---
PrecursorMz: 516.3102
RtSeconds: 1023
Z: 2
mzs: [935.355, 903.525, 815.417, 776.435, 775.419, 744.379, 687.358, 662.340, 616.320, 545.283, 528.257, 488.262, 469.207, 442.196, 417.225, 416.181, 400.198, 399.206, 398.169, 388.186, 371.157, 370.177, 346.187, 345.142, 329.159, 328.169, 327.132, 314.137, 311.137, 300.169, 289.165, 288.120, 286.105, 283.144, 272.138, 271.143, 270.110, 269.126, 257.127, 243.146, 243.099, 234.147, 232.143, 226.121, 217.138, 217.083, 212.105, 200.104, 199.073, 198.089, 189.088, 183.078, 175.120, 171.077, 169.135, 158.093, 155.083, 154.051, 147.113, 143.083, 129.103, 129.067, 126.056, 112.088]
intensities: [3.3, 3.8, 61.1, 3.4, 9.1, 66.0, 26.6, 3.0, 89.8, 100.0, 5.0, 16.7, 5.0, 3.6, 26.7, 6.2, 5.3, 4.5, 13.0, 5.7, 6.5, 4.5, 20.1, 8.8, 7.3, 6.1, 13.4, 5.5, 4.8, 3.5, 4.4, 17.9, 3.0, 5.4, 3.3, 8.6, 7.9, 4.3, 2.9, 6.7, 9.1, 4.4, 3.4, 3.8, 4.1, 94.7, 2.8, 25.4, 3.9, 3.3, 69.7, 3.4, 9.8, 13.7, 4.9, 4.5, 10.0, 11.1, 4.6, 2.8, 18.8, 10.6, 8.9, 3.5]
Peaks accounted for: 147.11 (y1+) | 234.15 (y2+) | 662.34 (y6+) | 775.42 (y7+) | 903.53 (y8+) | 129.10 (y1-H2O+)
Assignment: KKLEEVASK
Estimated probability: 90%
Modifications: none
Calculated mass: 1030.6023 Da
Precursor error: +3.5 ppm
Intensity explained: 5%
Bonds covered: 5 of 8
Measured neutral mass: 1030.606 Da
Order not fixed by the main ion series: E4-A7

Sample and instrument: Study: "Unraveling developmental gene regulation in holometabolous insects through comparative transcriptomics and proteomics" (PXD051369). The specimen is from Bombyx mori. Recorded for this sample: material: whole animal; time: egg, freshly laid (white); stage: egg. Peptides were produced with trypsin as the protease. Peptides were fragmented with HCD and the spectra were recorded on Orbitrap Exploris 480.